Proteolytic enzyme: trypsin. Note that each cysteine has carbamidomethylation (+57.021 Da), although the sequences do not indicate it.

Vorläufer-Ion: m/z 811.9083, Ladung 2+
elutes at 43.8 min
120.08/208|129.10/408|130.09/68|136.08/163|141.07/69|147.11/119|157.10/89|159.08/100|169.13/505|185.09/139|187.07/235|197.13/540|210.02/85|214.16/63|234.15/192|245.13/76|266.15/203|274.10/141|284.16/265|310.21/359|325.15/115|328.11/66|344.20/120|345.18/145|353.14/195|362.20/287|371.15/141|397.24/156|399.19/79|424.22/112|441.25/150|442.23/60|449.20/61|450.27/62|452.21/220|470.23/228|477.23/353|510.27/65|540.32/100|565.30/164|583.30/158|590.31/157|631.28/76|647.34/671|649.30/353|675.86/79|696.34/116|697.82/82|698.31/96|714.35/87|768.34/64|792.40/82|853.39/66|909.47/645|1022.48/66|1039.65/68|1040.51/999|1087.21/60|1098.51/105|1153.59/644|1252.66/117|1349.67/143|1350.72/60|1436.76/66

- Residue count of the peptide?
  It contains 15 residues.

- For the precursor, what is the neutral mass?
  1621.802 Da [(m/z − 1.00728) × 2].

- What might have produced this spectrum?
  {"ADSPVLMVYGLDQSK": "99%"}

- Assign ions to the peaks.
  147.11,y1
234.15,y2
362.20,y3
477.23,y4
590.31,y5
647.34,y6
909.47,y8
1040.51,y9
1153.59,y10
1252.66,y11
1436.76,y13
187.07,b2
274.10,b3
371.15,b4
470.23,b5
583.30,b6
714.35,b7
129.10,y1-H2O
130.09,y1-NH3
344.20,y3-H2O
345.18,y3-NH3
353.14,b4-H2O
452.21,b5-H2O
565.30,b6-H2O
696.34,b7-H2O
159.08,a2
442.23,a5
157.10,internal SP-CO
169.13,internal PV-CO
185.09,internal SP
197.13,internal PV
245.13,internal LM
266.15,internal SPV-H2O
284.16,internal SPV
310.21,internal PVL
397.24,internal SPVL
399.19,internal DSPV
441.25,internal PVLM
449.20,internal YGLD
540.32,internal PVLMV
136.08,Imm-Y